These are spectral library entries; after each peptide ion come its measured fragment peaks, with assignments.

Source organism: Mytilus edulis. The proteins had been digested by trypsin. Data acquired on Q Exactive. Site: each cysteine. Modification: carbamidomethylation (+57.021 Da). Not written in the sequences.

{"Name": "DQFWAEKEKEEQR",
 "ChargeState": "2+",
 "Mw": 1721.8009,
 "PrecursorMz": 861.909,
 "mz": [119.657, 120.080, 129.102, 133.060, 136.075, 138.055, 147.112, 168.065, 175.118, 204.086, 219.111, 227.065, 233.366, 240.133, 244.092, 247.074, 284.742, 303.176, 312.874, 334.151, 345.783, 349.208, 383.156, 386.004, 391.160, 432.218, 490.746, 547.760, 548.259, 561.261, 587.942, 605.773, 648.270, 666.826, 667.326, 676.314, 689.356, 695.072, 707.283, 708.995, 732.523, 740.866, 773.968, 774.370, 788.333, 788.836, 795.864, 799.926, 809.918, 816.342, 818.393, 821.334, 821.827, 829.355, 829.854, 852.891, 853.899, 946.483, 1075.533, 1129.535, 1146.569, 1311.223, 1332.652, 1479.740, 1480.714],
 "I": [2, 2, 12, 5, 3, 6, 4, 2, 7, 6, 3, 4, 3, 4, 40, 3, 2, 17, 3, 4, 3, 5, 11, 3, 26, 6, 13, 6, 17, 4, 3, 6, 5, 5, 13, 4, 15, 4, 4, 4, 5, 15, 5, 17, 4, 5, 6, 4, 7, 14, 13, 4, 5, 14, 100, 5, 7, 21, 20, 4, 37, 4, 19, 6, 6],
 "ion": ["", "imm. F", "", "", "", "", "", "", "y1", "", "", "b2-17", "", "", "b2", "", "", "y2", "", "int FW", "", "", "", "", "b3", "y3", "", "", "", "y4", "", "", "b5", "y10^2+", "", "", "y5", "", "", "", "", "", "", "", "", "", "y12-17^2+", "", "", "", "y6", "", "", "", "", "precursor-18^2+", "", "y7", "y8", "y9-17", "y9", "", "y10", "", ""]}
Conf.: confident

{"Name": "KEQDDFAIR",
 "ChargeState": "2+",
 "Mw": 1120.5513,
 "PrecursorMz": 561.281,
 "mz": [83.061, 84.045, 84.081, 85.102, 86.096, 87.055, 92.528, 101.071, 101.108, 102.055, 110.071, 120.081, 129.065, 129.102, 130.050, 130.065, 130.086, 131.430, 133.043, 136.075, 139.088, 141.066, 143.118, 147.075, 147.112, 155.939, 157.097, 158.092, 159.091, 171.148, 172.003, 175.069, 175.118, 183.148, 187.033, 195.112, 199.143, 201.122, 203.102, 204.133, 213.123, 217.133, 231.095, 235.118, 240.133, 241.116, 245.128, 246.180, 248.160, 258.144, 271.175, 273.132, 274.118, 275.172, 288.202, 301.127, 302.460, 317.219, 333.189, 345.247, 351.007, 354.166, 358.212, 359.241, 361.154, 383.189, 414.270, 423.706, 460.219, 463.226, 506.308, 510.231, 521.805, 543.328, 543.758, 552.769, 582.286, 621.335, 677.272, 705.389, 736.352, 846.406, 847.386, 864.416, 922.446, 924.433, 975.443, 993.461, 1003.445],
 "I": [2, 15, 100, 2, 38, 3, 2, 4, 2, 10, 34, 16, 2, 76, 3, 6, 11, 2, 2, 13, 2, 2, 2, 2, 23, 2, 2, 3, 12, 48, 2, 2, 33, 2, 2, 2, 9, 2, 3, 2, 2, 4, 2, 8, 13, 2, 7, 7, 2, 3, 3, 2, 6, 2, 3, 2, 2, 2, 4, 3, 3, 10, 3, 2, 2, 2, 12, 2, 2, 2, 21, 2, 2, 3, 3, 7, 6, 18, 3, 7, 12, 4, 9, 37, 30, 8, 7, 37, 3],
 "ion": ["", "imm. E-18", "imm. K-17", "", "imm. L/I", "", "", "imm. Q", "a1", "imm. E", "", "imm. F", "", "", "", "", "", "", "", "", "", "", "", "", "", "", "", "y1-17", "", "", "", "", "y1", "", "", "", "", "", "", "", "", "", "", "", "b2-18", "b2-17", "", "", "", "b2", "y2-17", "", "", "", "y2", "", "", "", "", "", "", "", "a3", "y3", "", "", "", "y7-18^2+", "", "", "y4", "", "", "", "", "precursor-17^2+", "", "y5", "", "", "y6", "y7-18", "y7-17", "y7", "", "", "y8-18", "y8", ""]}
Conf.: confident